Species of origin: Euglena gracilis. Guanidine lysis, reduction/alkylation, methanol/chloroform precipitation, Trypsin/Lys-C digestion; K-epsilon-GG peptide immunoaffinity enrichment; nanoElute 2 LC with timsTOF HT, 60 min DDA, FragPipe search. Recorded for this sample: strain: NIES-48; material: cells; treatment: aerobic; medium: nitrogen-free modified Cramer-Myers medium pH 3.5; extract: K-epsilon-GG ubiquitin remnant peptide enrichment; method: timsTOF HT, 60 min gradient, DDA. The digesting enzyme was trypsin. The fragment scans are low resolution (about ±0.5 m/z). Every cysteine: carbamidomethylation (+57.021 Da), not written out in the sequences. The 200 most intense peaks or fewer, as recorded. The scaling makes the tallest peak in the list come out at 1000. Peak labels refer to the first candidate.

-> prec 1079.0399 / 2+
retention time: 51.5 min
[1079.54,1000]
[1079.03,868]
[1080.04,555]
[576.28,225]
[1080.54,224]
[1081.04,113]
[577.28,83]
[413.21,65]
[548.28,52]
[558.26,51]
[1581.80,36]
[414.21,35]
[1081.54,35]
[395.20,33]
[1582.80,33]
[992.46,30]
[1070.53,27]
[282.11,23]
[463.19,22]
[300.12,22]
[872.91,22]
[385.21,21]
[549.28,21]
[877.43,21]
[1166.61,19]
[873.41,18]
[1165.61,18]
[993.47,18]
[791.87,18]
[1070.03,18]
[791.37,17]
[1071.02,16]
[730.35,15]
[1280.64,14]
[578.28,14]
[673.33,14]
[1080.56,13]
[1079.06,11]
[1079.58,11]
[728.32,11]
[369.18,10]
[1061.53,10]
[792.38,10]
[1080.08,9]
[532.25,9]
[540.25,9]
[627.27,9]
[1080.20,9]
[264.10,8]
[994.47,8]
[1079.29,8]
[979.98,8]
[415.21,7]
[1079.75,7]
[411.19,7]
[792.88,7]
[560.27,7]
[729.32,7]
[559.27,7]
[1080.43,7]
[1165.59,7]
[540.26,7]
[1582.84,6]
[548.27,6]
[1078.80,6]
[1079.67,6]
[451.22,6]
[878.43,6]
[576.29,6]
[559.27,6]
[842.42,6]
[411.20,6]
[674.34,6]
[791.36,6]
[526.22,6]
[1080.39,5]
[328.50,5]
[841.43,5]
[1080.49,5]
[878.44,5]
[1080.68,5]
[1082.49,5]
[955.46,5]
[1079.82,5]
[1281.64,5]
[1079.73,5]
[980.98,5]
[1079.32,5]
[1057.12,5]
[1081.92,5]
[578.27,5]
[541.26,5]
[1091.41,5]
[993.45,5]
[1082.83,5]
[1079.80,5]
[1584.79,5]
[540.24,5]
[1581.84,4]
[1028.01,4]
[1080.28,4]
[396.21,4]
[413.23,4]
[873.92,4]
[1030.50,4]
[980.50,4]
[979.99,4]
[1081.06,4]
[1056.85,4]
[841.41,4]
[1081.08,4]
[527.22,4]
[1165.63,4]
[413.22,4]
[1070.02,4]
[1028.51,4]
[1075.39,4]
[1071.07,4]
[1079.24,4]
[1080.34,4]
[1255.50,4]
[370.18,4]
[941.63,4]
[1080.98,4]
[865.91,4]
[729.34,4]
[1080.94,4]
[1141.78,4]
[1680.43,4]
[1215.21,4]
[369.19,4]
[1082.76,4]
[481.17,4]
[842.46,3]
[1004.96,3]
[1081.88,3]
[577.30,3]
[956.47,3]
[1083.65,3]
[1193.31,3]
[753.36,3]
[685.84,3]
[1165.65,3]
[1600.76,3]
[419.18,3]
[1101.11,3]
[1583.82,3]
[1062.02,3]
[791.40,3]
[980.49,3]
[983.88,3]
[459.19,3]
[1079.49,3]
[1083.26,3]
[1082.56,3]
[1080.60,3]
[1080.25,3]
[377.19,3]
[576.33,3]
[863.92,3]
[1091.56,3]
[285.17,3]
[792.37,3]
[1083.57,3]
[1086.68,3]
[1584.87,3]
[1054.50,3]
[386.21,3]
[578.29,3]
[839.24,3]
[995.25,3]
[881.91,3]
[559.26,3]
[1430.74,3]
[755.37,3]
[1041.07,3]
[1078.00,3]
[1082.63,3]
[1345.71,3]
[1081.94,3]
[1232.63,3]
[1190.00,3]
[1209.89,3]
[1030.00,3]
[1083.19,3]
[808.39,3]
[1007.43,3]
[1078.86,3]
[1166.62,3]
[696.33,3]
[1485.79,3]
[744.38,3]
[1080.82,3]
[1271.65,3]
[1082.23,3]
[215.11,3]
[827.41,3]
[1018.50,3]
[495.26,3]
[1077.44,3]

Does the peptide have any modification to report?
None to report.

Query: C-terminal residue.
K = lysine.

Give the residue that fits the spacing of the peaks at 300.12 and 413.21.
The step is 113.09; leucine or isoleucine (L/I) has residue mass 113.08 and matches it.

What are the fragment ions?
411.19 [y3], 526.22 [y4], 627.27 [y5], 728.32 [y6], 841.43 [y7], 955.46 [y8], 1165.61 [y10], 1280.64 [y11], 1581.80 [y14], 791.87 [y14++], 872.91 [y15++], 979.98 [y17++], 300.12 [b3], 413.21 [b4], 576.28 [b5], 673.33 [b6], 730.35 [b7], 877.43 [b8], 992.46 [b9], 282.11 [b3-H2O], 395.20 [b4-H2O], 558.26 [b5-H2O], 385.21 [a4], 548.28 [a5], 1061.53 [a10], 1070.03 [parent-H2O++], 396.21 [b4-H2O M+1], 559.26 [b5-H2O M+1], 674.34 [b6 M+1], 878.43 [b8 M+1], 956.47 [y8 M+1], 993.45 [b9 M+1], 1281.64 [y11 M+1]

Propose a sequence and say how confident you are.
PTTIYPGFDPLNLTTDYTK
Match probability: 99%
Alternatives: none found

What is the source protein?
Light-harvesting complex I LH38 proteins (P08976), residues 105 to 123 (other genes whose proteins hold it: 2).

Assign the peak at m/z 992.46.
Peak at m/z 992.46, assigned b9: the first 9 residues (PTTIYPGFD), charge 1+.

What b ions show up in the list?
b3, b4, b5, b6, b7, b8 and b9.

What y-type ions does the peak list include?
y3, y4, y5, y6, y7, y8, y10, y11, y14, y15 and y17.